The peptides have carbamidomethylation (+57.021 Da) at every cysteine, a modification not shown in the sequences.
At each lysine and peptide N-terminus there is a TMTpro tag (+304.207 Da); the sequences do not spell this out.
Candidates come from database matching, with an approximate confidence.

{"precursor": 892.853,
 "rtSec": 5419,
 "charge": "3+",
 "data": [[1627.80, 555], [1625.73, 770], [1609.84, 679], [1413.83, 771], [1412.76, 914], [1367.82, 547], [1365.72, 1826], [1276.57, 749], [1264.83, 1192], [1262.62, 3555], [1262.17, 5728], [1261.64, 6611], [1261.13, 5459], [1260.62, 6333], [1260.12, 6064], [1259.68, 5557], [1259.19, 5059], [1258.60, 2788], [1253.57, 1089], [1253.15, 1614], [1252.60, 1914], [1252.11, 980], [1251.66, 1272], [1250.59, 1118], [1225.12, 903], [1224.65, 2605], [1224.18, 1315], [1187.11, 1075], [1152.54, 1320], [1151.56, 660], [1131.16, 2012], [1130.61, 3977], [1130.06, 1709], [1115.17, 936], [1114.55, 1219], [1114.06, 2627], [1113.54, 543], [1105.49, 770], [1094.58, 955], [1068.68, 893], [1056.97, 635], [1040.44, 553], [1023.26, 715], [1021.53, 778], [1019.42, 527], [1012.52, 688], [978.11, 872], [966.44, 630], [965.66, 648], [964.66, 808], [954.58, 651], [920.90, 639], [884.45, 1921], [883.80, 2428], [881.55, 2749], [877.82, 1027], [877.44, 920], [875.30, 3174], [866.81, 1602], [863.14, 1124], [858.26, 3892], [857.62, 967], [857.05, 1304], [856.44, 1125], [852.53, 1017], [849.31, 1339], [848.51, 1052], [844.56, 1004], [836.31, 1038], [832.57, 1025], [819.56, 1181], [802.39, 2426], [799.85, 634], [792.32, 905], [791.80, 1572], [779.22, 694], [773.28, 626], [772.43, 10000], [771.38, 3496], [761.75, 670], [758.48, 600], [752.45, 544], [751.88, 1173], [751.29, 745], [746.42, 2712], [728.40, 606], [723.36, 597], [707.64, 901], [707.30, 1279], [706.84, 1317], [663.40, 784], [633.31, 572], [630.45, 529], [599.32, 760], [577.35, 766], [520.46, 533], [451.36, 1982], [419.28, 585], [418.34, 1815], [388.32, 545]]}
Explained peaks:
mz,ion
451.36,y1
883.80,y2
954.58,y3
1068.68,y4
663.40,y6++
1412.76,y7
791.80,y9++
856.44,y10++
920.90,y11++
1130.61,y15++
418.34,b1
723.36,b4
1094.58,b7
1151.56,b8
1264.83,b9
1114.06,b15++
419.28,b1 M+1
1413.83,y7 M+1
Peptide call: IFASIEEGISQENAKK (0.90)
Molecular formula: C101[13C]21H201N23[15N]6O36
Explained intensity: 15%
Precursor neutral mass: 2675.537 Da
Stretches of unproven order: F2-S4, Q11-E12

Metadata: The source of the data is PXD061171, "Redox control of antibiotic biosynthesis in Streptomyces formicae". Species sampled: Streptomyces formicae. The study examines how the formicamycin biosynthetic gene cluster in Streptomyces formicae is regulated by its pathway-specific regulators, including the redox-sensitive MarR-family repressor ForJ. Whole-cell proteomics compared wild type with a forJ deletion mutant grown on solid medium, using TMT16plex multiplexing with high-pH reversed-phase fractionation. Experimental condition: material: whole-cell biomass; medium: SFM agar; time: 5 days growth. For digestion, trypsin was used. Spectra from Orbitrap Eclipse, fragmentation method CID. MS2 resolution: low (0.5 m/z tolerance).